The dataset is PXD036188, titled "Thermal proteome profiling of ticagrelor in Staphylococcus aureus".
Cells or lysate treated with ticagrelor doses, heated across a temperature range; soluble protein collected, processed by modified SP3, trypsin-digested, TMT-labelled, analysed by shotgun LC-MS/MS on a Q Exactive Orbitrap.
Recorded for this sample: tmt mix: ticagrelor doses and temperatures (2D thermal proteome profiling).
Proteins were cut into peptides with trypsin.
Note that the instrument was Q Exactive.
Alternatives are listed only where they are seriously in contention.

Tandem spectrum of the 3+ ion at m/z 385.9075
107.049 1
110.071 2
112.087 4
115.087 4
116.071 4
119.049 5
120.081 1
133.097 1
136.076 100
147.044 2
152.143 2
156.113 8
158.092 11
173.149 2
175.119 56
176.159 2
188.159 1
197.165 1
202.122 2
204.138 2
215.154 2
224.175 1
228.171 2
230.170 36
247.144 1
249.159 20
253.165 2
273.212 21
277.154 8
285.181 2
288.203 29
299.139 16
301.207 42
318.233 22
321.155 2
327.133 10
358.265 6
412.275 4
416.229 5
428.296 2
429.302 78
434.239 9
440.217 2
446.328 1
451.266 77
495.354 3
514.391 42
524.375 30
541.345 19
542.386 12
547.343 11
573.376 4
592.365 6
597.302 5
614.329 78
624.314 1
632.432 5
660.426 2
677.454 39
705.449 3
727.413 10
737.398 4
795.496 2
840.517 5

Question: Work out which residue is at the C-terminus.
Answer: Arginine, written R.

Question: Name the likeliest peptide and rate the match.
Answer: AK(tmt)LYYLR [confident, 98%]

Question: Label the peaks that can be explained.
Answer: {"imm. R-NH3": 112.087, "imm. Y": 136.076, "y1-NH3": 158.092, "y1": 175.119, "b2(2+)": 215.154, "whole tag": 230.170, "LY-CO internal": 249.159, "LY internal": 277.154, "y2": 288.203, "YY-CO internal": 299.139, "YY internal": 327.133, "b2-NH3": 412.275, "b2": 429.302, "y3-NH3": 434.239, "LYY internal": 440.217, "y3": 451.266, "a3": 514.391, "b3-H2O": 524.375, "b3": 542.386, "y4-NH3": 597.302, "y4": 614.329, "a4": 677.454, "b4": 705.449, "y5": 727.413}